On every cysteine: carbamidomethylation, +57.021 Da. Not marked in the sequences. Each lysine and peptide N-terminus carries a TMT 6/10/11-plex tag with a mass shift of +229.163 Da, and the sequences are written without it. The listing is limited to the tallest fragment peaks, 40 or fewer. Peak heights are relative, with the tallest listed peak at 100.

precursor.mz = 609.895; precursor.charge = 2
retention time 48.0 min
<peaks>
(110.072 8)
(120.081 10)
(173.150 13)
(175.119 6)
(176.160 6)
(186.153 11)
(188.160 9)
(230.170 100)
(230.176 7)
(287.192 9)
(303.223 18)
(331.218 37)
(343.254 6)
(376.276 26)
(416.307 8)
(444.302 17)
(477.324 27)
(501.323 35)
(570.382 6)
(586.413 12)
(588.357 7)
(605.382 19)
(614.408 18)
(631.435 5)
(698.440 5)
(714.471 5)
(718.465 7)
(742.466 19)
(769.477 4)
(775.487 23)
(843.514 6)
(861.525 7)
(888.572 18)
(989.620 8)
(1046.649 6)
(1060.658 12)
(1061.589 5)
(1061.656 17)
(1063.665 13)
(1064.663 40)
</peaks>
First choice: TLGLQTK, probability 99%
Calculated mass: 1217.7749 Da
Share of listed intensity explained: 65%
Backbone bonds with an ion: 6 of 6
Source protein: Nuclear pore complex protein Nup107 (NUP107, P57740)
Order taken from the database: none
Marked peaks: intact tag (230.170), a1 (303.223), b1 (331.218), y1 (376.276), a2 (416.307), b2 (444.302), y2 (477.324), b3 (501.323), a4 (586.413), y3-17 (588.357), y3 (605.382), b4 (614.408), a5 (714.471), y4 (718.465), b5 (742.466), y5 (775.487), b6 (843.514), y6 (888.572)

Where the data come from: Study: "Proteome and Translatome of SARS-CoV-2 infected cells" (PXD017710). Sample species: Homo sapiens. Conditions of this sample: run type: fraction series; material: cells; fraction: 7. The peptides come from proteins digested with trypsin. Fragmentation was carried out by HCD, with Q Exactive HF as the instrument.